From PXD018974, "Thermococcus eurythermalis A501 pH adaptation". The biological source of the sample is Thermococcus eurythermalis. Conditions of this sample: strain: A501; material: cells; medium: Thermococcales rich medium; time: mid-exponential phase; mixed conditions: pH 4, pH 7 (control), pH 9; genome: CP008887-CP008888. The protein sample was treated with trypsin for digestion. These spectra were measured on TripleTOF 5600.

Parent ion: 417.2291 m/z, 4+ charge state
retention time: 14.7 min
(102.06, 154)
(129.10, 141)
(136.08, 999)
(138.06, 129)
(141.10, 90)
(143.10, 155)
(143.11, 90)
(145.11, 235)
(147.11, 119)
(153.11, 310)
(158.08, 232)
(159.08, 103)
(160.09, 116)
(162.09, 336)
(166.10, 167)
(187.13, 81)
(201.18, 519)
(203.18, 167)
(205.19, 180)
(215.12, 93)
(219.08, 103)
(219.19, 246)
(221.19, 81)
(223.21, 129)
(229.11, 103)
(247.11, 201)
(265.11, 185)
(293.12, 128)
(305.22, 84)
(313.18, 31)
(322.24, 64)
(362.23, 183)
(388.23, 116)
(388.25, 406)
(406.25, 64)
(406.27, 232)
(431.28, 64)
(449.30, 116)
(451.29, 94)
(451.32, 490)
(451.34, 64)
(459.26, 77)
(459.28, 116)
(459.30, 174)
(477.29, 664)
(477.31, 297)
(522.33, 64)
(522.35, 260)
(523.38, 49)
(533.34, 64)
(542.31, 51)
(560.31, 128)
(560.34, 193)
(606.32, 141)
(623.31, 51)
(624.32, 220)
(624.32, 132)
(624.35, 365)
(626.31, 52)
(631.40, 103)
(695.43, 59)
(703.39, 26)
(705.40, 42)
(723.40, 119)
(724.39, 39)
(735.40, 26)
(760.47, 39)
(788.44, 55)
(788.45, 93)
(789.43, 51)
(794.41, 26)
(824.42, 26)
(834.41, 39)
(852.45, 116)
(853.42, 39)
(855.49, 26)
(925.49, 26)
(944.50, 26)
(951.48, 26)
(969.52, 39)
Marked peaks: 136.08 -> imm(Y); 451.32 -> y1; 477.31 -> b2; 522.35 -> y2; 406.27 -> b1; 560.34 -> b3-CH4SO; 459.30 -> b2-H2O; 102.06 -> imm(E); 606.32 -> b3-H2O; 624.32 -> b3; 723.40 -> b4; 852.45 -> b5; 449.30 -> a2; 305.22 -> whole tag; 788.44 -> b5-CH4SO; 705.40 -> b4-H2O; 925.49 -> y5-H2O
Candidates:
* (itraq8)-TAM(ox)VEYEAK(itraq8)	0.99
PTMs: an iTRAQ 8-plex tag on the N-terminus, oxidation on M3 and an iTRAQ 8-plex tag on K9
Molecular formula: C59[13C]14H120N16[15N]2O23S
Theoretical neutral mass: 1664.8905 Da
Matched intensity: 31%
Protein match: acetate--CoA ligase (ADP-forming) (TEU_11165, A0A097QWM3)
Location: 18-26
Organism: Thermococcus eurythermalis
Measured neutral mass: 1664.887 Da